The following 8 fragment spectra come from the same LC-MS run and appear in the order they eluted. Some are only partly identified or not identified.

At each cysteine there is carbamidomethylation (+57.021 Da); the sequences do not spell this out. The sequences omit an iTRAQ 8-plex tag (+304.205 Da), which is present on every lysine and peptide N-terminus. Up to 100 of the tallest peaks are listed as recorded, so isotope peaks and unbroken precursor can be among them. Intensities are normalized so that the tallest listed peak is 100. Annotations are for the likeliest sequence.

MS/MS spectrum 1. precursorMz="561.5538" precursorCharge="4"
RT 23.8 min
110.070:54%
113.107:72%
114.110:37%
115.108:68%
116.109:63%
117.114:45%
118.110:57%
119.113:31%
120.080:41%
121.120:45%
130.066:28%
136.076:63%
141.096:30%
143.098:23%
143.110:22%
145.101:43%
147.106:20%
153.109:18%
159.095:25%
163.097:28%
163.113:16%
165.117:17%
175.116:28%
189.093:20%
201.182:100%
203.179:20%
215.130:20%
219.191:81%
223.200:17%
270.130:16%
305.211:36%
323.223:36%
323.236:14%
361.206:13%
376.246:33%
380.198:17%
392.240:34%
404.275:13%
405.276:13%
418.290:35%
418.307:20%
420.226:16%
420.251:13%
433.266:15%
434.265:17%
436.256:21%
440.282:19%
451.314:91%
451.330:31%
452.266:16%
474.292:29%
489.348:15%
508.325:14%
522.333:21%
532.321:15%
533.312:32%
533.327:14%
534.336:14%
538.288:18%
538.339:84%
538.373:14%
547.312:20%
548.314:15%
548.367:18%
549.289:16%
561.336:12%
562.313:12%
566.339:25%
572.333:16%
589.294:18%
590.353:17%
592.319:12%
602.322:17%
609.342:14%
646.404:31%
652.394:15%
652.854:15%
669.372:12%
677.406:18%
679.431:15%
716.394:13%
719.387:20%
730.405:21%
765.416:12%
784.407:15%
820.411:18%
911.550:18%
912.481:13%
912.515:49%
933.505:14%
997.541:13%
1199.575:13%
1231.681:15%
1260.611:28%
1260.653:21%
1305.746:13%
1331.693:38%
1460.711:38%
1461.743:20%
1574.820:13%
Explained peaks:
y1 +K: 451.31
y2 +S: 538.34
b1 +L: 418.29
b2 +N(deam): 533.31
b3 +I: 646.40
b4^2 +H: 392.24
b5 +E: 912.52
b6^2 +Y: 538.29
b7^2 +Q: 602.32
b8 +G: 1260.65
b9 +A: 1331.69
b10 +E: 1460.71
imm. H: 110.07
imm. Y: 136.08
intact tag: 305.21
tag reporter: 113.11
tag reporter: 114.11
tag reporter: 115.11
tag reporter: 116.11
tag reporter: 117.11
tag reporter: 118.11
tag reporter: 119.11
tag reporter: 121.12
Interpretation: LN(deam)IHEYQGAELMSK as its M+1 isotope, probability 90%
Explained intensity: 40%

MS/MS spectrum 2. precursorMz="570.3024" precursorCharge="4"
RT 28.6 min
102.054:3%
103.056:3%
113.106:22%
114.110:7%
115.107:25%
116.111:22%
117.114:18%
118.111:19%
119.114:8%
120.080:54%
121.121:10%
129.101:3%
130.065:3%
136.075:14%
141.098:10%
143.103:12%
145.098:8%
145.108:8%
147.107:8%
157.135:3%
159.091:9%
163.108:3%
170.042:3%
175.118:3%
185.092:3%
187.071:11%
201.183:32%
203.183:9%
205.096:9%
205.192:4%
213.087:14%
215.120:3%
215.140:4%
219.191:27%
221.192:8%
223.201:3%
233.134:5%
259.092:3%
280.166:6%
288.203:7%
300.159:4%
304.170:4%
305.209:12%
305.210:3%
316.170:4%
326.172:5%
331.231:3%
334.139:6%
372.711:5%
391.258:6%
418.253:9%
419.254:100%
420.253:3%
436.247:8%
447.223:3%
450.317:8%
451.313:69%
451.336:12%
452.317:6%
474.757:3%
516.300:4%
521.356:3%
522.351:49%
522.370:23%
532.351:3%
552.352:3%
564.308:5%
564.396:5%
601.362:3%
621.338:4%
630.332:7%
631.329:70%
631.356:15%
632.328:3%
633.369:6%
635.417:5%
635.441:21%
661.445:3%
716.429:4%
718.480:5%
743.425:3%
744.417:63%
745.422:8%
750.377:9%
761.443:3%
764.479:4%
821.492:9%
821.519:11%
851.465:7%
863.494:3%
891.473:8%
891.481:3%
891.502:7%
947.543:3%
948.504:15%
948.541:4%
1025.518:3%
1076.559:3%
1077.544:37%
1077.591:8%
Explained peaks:
y1 +K: 451.31
y2 +L: 564.40
y3 +P: 661.45
y3^2: 331.23
y4 +G: 718.48
b1 +M: 436.25
b2 +Q: 564.31
b3 +G: 621.34
b4 +E: 750.38
b6 +FQ: 1025.52
imm. E: 102.05
imm. Y: 136.08
intact tag: 305.21
tag reporter: 113.11
tag reporter: 114.11
tag reporter: 115.11
tag reporter: 116.11
tag reporter: 117.11
tag reporter: 118.11
tag reporter: 119.11
tag reporter: 121.12
y1 M+1: 452.32
Interpretation: MQGEFQVTN(deam)GYGPLK, probability 70%

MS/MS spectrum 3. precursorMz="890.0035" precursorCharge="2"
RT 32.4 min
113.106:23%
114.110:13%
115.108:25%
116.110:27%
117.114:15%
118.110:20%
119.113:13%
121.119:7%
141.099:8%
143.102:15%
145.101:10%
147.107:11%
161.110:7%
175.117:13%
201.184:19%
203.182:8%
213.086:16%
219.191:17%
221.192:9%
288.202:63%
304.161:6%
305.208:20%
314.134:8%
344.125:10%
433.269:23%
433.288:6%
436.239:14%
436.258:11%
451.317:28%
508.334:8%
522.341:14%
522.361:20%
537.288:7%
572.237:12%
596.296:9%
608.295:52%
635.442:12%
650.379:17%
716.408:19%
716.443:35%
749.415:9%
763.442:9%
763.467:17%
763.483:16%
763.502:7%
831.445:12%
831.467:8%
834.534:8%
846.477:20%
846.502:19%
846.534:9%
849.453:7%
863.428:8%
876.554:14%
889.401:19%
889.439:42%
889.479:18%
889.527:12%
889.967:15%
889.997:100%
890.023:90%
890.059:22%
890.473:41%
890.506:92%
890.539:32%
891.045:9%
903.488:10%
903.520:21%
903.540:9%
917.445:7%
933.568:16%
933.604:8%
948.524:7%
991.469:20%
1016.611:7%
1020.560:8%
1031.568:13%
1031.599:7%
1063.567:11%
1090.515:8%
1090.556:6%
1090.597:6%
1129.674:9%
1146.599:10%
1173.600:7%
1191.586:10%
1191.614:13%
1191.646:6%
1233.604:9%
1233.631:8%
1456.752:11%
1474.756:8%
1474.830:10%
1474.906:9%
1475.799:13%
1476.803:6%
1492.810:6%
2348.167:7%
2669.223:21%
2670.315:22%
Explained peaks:
y1 +R: 175.12
y2 +L: 288.20
y6: 716.44
y7 +N(deam): 831.47
y9 +TV: 1031.57
y10 +D: 1146.60
y11 +S: 1233.63
b1 +Q: 433.27
b5: 849.45
b6 +V: 948.52
b7 +N(deam): 1063.57
b5-18: 831.45
b11-17: 1474.76
precursor^2: 890.00
tag reporter: 113.11
tag reporter: 114.11
tag reporter: 115.11
tag reporter: 116.11
tag reporter: 117.11
tag reporter: 118.11
tag reporter: 119.11
tag reporter: 121.12
Interpretation: QLSDTVN(deam)SLLDLR, probability 75%

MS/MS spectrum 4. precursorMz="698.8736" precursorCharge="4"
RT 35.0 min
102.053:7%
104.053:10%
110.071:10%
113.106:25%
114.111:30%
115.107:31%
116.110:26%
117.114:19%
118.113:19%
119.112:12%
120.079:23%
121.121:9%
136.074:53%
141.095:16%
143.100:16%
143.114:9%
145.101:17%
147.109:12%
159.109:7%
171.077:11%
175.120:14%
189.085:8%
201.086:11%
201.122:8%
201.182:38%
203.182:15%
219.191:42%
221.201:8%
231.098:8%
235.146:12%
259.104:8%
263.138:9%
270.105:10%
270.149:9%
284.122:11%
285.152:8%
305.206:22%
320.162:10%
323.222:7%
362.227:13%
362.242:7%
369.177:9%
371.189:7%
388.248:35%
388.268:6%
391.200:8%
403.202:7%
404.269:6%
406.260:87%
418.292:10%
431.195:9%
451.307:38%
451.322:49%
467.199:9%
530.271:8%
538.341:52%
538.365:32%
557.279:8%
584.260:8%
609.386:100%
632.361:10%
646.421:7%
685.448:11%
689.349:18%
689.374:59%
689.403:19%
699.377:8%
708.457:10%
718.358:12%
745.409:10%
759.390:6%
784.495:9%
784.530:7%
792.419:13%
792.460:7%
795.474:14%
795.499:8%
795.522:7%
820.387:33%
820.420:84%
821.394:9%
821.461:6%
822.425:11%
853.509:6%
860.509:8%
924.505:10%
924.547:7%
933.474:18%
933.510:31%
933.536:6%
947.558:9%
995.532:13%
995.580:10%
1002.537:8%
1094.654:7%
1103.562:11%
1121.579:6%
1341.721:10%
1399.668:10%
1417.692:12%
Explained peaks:
y1 +K: 451.32
y2 +S: 538.34
y3 +A: 609.39
y4 +V: 708.46
y5 +S: 795.50
y6 +E: 924.55
y7 +A: 995.58
y8 +V: 1094.65
b1 +T: 406.26
b3 +PE: 632.36
b4 +G: 689.37
b5 +M: 820.42
b6 +L: 933.51
b8 +ST: 1121.58
b7-18: 1002.54
b8-18: 1103.56
b11-18: 1417.69
int(GVY): 320.16
int(EGML): 431.20
imm. M: 104.05
imm. Y: 136.07
tag reporter: 113.11
tag reporter: 114.11
tag reporter: 115.11
tag reporter: 116.11
tag reporter: 117.11
tag reporter: 118.11
tag reporter: 119.11
tag reporter: 121.12
Interpretation: TPEGMLSTEQGVYVAESVASK as its M+1 isotope, probability 99%
Explained intensity: 48% | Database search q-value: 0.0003

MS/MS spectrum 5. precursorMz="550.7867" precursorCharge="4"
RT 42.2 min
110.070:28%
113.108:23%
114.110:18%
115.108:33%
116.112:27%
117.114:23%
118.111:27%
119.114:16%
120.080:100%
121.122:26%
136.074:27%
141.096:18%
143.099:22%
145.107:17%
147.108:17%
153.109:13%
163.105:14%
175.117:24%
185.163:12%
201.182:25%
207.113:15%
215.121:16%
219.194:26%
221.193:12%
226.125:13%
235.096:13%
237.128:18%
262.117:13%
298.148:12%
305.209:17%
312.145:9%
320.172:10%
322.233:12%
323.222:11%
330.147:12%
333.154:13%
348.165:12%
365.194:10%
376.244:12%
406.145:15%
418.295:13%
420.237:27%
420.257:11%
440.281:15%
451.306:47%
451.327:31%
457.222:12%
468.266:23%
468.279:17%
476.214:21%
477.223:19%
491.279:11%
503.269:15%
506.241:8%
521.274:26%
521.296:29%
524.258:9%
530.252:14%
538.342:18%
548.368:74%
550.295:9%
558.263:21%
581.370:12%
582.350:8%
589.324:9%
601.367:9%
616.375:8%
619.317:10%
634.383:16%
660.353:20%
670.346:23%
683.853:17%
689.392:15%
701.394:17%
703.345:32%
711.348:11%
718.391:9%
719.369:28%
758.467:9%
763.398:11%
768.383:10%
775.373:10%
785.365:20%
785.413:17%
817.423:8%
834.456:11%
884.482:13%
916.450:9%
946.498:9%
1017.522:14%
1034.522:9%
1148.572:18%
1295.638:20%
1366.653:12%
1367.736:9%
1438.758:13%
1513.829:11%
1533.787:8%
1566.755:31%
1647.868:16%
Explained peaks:
y1 +R: 175.12
y8: 1034.52
y9 +N: 1148.57
y10 +F: 1295.64
y11^2 +A: 683.85
y12^2 +A: 719.37
y13 +E: 1566.76
b1 +N(deam): 420.24
b2 +T: 521.30
b3 +L: 634.38
b4 +E: 763.40
b5 +A: 834.46
b10: 1366.65
y5-17: 670.35
y8-17: 1017.52
y13-17^2: 775.37
b2-18: 503.27
b5-17: 817.42
intact tag: 305.21
tag reporter: 113.11
tag reporter: 114.11
tag reporter: 115.11
tag reporter: 116.11
tag reporter: 117.11
tag reporter: 118.11
tag reporter: 119.11
tag reporter: 121.12
Interpretation: N(deam)TLEAAFNAEFNEIRR, probability 99%
Explained intensity: 30% | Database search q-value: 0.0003

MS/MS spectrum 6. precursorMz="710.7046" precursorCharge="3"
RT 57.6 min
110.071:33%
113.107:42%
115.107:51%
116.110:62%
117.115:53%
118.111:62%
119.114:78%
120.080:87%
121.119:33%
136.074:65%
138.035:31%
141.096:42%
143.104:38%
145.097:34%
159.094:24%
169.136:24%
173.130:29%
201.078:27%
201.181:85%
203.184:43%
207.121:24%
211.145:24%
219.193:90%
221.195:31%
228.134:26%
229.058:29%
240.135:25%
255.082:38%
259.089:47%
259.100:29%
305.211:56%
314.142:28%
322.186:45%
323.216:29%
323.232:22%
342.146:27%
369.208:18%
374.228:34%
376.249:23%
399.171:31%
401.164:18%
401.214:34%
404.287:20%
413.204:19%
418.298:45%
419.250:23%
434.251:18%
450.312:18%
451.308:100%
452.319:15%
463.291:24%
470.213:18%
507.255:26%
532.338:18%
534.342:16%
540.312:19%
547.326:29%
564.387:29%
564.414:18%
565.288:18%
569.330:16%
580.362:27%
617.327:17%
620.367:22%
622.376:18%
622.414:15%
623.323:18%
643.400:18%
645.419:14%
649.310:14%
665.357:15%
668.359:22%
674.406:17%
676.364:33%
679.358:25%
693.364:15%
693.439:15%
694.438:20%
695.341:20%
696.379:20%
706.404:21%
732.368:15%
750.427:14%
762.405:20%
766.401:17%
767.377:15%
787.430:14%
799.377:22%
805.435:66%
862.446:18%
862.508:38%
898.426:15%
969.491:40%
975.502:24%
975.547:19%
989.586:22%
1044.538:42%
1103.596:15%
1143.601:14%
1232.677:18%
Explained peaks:
y2 +FR: 322.19
y7: 799.38
y8 +V: 898.43
y9 +A: 969.49
b1 +I: 418.30
b4 +EEE: 805.44
b6 +LG: 975.55
b9 +SVA: 1232.68
b4-18: 787.43
b7-18: 1044.54
b8-18: 1143.60
imm. Y: 136.07
tag reporter: 113.11
tag reporter: 115.11
tag reporter: 116.11
tag reporter: 117.12
tag reporter: 118.11
tag reporter: 119.11
tag reporter: 121.12
Interpretation: IEEELGSVAVYAGAN(deam)FR, probability 30%

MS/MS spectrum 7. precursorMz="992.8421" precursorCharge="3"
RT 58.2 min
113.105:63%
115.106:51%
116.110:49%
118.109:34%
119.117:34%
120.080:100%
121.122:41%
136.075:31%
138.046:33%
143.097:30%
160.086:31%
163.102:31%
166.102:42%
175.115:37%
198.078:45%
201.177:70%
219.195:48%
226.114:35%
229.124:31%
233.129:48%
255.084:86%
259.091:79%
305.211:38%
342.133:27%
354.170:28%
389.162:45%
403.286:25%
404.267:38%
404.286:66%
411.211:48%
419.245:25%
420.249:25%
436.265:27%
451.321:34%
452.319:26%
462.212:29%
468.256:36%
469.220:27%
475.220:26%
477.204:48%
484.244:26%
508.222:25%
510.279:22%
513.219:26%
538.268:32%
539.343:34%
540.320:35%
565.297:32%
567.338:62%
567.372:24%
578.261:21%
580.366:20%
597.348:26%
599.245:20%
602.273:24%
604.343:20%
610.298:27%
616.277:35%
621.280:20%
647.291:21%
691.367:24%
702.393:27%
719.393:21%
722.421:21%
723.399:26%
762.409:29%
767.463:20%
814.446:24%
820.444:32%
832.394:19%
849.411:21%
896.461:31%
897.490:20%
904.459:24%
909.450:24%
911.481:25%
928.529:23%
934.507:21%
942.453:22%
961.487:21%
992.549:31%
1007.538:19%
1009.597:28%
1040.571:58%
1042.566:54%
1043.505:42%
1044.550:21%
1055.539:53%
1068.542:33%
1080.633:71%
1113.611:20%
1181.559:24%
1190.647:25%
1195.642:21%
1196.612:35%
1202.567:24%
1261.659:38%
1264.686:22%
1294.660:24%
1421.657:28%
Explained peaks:
y5: 597.35
y7 +GI: 767.46
y9 +IE: 1009.60
y10 +A: 1080.63
y11 +D: 1195.64
b1 +V: 404.29
b2 +Y: 567.34
b5 +PTY: 928.53
b8 +DFA: 1261.66
b9 +C: 1421.66
y15-17^2: 849.41
a2: 539.34
imm. Y: 136.08
tag reporter: 113.11
tag reporter: 115.11
tag reporter: 116.11
tag reporter: 118.11
tag reporter: 119.12
tag reporter: 121.12
Interpretation: VYPTYDFACPYVDAIEGITHALR as its M+1 isotope, probability 50%

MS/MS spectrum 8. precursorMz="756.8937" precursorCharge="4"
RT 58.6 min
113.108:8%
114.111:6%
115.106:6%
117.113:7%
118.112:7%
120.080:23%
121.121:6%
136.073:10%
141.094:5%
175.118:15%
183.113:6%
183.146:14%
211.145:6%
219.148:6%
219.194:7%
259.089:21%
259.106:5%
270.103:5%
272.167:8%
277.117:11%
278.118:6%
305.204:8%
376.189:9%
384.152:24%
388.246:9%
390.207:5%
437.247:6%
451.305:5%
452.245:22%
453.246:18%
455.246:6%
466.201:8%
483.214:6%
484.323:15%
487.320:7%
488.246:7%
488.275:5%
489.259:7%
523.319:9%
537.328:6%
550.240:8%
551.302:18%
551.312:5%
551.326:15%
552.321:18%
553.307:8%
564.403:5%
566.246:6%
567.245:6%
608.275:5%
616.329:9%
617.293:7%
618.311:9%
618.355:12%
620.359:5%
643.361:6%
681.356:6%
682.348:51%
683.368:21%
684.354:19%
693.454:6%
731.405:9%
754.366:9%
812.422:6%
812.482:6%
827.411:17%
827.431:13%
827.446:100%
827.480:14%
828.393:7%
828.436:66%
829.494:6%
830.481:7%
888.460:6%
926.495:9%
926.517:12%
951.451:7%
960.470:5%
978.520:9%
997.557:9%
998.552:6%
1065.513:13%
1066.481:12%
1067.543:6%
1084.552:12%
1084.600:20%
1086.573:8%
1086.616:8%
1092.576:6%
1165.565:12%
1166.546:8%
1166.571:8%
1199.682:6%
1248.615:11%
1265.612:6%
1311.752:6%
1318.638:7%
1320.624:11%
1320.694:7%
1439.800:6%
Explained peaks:
y1 +R: 175.12
y4 +QGQ: 488.25
y5 +E: 617.29
y7 +PL: 827.43
y8 +V: 926.50
y9 +A: 997.56
y10 +S: 1084.55
y13 +ELI: 1439.80
b1 +M(ox): 452.25
b2 +V: 551.31
b3 +M: 682.35
b6 +PGD: 951.45
b7 +N(deam): 1066.48
b8 +V: 1165.57
y8-17^2: 455.25
y10-17: 1067.54
b3-64: 618.36
b10-17: 1320.62
a2: 523.32
tag reporter: 113.11
tag reporter: 114.11
tag reporter: 115.11
tag reporter: 117.11
tag reporter: 118.11
tag reporter: 121.12
y9 M+1: 998.55
b8 M+1: 1166.57
Interpretation: M(ox)VMPGDN(deam)VTAVFELISAVPLEQGQR as its M+2 isotope, probability 50% or M(ox)VMPGDNVTAVFELISAVPLEQGQR as its M+3 isotope, probability 40%
A deamidated peptide is hard to tell from a heavier isotope of the unmodified one.

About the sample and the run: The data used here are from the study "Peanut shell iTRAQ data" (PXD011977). Source species: Arachis hypogaea. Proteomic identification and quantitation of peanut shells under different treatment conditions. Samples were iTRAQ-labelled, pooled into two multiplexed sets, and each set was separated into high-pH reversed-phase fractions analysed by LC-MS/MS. Sample details: run type: fraction series; material: shell; extract: high-pH reversed-phase peptide fraction; itraq channels: mixed treatment conditions. Enzyme: trypsin. The experiment used TripleTOF 5600 as its mass spectrometer.